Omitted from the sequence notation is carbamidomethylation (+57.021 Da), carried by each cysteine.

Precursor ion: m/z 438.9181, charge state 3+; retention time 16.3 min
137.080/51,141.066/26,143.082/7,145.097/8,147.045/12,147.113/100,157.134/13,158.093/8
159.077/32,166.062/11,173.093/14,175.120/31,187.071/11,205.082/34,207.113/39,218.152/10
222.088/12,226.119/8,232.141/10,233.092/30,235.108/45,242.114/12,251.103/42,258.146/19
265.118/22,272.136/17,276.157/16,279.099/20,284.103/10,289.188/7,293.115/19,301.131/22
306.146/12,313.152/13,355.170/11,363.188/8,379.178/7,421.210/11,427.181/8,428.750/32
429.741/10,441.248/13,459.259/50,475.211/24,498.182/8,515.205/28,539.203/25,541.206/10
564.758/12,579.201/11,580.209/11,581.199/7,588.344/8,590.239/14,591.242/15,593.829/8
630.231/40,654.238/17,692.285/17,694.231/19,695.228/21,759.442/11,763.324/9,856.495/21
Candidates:
* KTASAPTAKPGSAK (prob. 0.90)
Modified residues: none
Chemical formula: C56H99N17O19
Mass error: +1.6 ppm
Share of listed intensity explained: 23%
Bond coverage: 6 of 13
From protein: Ribosomal protein L23A (RpL23A, Q5UAR5)
Location: 146-159
Species: Bombyx mori
Neutral mass: 1313.732 Da
Annotated peaks:
137.080/51 = ?,141.066/26 = ?,143.082/7 = ?,145.097/8 = ?,147.045/12 = ?,147.113/100 = y1,157.134/13 = ?,158.093/8 = ?
159.077/32 = ?,166.062/11 = ?,173.093/14 = y4-17(2+),175.120/31 = ?,187.071/11 = ?,205.082/34 = ?,207.113/39 = ?,218.152/10 = y2
222.088/12 = ?,226.119/8 = ?,232.141/10 = ?,233.092/30 = ?,235.108/45 = ?,242.114/12 = int. PGS,251.103/42 = ?,258.146/19 = ?
265.118/22 = ?,272.136/17 = ?,276.157/16 = ?,279.099/20 = ?,284.103/10 = ?,289.188/7 = ?,293.115/19 = ?,301.131/22 = ?
306.146/12 = ?,313.152/13 = int. PGSA,355.170/11 = ?,363.188/8 = ?,379.178/7 = ?,421.210/11 = ?,427.181/8 = ?,428.750/32 = b9(2+)
429.741/10 = ?,441.248/13 = b5-18,459.259/50 = b5,475.211/24 = ?,498.182/8 = ?,515.205/28 = ?,539.203/25 = ?,541.206/10 = ?
564.758/12 = ?,579.201/11 = ?,580.209/11 = ?,581.199/7 = ?,588.344/8 = ?,590.239/14 = ?,591.242/15 = ?,593.829/8 = y13(2+)
630.231/40 = ?,654.238/17 = ?,692.285/17 = ?,694.231/19 = ?,695.228/21 = ?,759.442/11 = y8,763.324/9 = ?,856.495/21 = b9

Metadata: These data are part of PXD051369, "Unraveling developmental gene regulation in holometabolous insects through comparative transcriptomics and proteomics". Derived from Bombyx mori. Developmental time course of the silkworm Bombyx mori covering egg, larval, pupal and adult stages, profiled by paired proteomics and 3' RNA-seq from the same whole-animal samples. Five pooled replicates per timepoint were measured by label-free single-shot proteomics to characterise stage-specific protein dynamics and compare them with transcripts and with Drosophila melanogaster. The sample: material: whole animal; time: pupa, day 3 post-pupation; stage: pupa. Proteins were subjected to digestion with trypsin. Instrument: Orbitrap Exploris 480; fragmentation: HCD.